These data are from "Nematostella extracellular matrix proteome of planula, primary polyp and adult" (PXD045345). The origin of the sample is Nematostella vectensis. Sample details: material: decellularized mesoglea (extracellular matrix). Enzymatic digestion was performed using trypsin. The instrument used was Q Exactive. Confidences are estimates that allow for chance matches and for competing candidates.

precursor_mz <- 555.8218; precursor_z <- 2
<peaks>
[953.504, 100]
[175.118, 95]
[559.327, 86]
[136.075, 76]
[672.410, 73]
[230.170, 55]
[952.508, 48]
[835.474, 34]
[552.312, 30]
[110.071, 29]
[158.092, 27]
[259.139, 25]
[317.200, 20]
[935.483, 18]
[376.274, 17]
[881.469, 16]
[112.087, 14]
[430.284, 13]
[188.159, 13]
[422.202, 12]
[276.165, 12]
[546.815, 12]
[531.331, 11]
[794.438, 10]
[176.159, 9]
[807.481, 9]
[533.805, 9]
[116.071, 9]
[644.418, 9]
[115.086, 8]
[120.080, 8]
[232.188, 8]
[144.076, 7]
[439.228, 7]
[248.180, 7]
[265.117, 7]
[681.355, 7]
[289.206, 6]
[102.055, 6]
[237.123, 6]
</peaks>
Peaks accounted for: 175.118 y_1 | 276.165 y_2 | 439.228 y_3 | 552.312 y_4 | 681.355 y_5 | 794.438 y_6 | 317.200 b_1 | 430.284 b_2 | 559.327 b_3 | 672.410 b_4 | 835.474 b_5 | 158.092 y_1-NH3 | 259.139 y_2-NH3 | 422.202 y_3-NH3 | 289.206 a_1 | 531.331 a_3 | 644.418 a_4 | 807.481 a_5 | 546.815 parent-H2O++ | 237.123 YT-CO internal | 265.117 YT internal | 102.055 Imm-E | 112.087 Imm-R-NH3 | 136.075 Imm-Y | 230.170 intact tag
Suggested sequence: [+229.1629]-SLELYTR - 99%
Modifications: a TMT 6/10/11-plex tag on the N-terminus | Precursor mass error: +0.6 ppm | Share of listed intensity explained: 68% | Bonds covered: 6 of 6 | Protein match: Uncharacterized protein (NEMVEDRAFT_v1g53826, A7S3Y1) | Species: Nematostella vectensis | Measured neutral mass: 1109.629 Da | Order not fixed by the main ion series: none